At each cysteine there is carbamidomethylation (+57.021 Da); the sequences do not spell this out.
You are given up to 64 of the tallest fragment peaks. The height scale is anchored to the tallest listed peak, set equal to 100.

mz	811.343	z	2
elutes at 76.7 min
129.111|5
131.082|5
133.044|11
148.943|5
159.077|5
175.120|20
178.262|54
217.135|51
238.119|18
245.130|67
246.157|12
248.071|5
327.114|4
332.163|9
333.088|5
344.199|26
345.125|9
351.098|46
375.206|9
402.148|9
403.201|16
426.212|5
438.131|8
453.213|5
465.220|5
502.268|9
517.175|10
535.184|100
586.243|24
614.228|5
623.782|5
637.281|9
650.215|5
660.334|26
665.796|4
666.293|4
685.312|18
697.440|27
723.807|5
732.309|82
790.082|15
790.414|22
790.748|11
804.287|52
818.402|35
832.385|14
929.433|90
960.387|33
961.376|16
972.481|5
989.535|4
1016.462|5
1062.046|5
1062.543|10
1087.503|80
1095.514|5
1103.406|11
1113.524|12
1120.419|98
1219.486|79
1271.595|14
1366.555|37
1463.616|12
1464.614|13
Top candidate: ASPFVCRPGDPSCGD
Estimated confidence: almost certain, 99%
Mods: only the fixed ones; Molecular formula: C66H100N20O24S2; Theoretical neutral mass: 1620.6661 Da; Explained intensity: 70%; Bond coverage: 10 of 14; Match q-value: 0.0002; Source protein: Hypothetical conserved protein (RHE_CH00147, Q2KDW4); Position in protein: 283-297; Organism: Rhizobium etli; Observed mass: 1620.671 Da
Labelled peaks:
131.082 → a2
133.044 → Imm-C(cam)
159.077 → b2
217.135 → int. PF-28
238.119 → b3-18
245.130 → int. PF
248.071 → int. SC
327.114 → int. PSC-18
332.163 → int. SPF
333.088 → y3-18
344.199 → int. PFV
345.125 → int. PSC
351.098 → y3
375.206 → a4
402.148 → int. PSCG
403.201 → b4
426.212 → int. RPGD
438.131 → y4
502.268 → b5
517.175 → y5-18
535.184 → y5
614.228 → int. PGDPSC
650.215 → y6
660.334 → int. PFVCR
732.309 → y13(2+)
804.287 → y8
818.402 → b7
960.387 → y9
972.481 → b9
1087.503 → b10
1120.419 → y10
1219.486 → y11
1271.595 → b12
1366.555 → y12
1463.616 → y13
1464.614 → y13+i

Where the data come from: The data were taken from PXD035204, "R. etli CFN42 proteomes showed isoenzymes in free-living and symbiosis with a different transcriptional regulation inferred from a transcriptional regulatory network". Sample source (organism): Rhizobium etli CFN 42. Sample details: strain: CFN42; material: bacteroids from root nodules; setting: symbiosis with Phaseolus vulgaris; time: 18 days post-inoculation. Protease for the digest: trypsin. The instrument in this experiment was LTQ; ions were fragmented by HCD.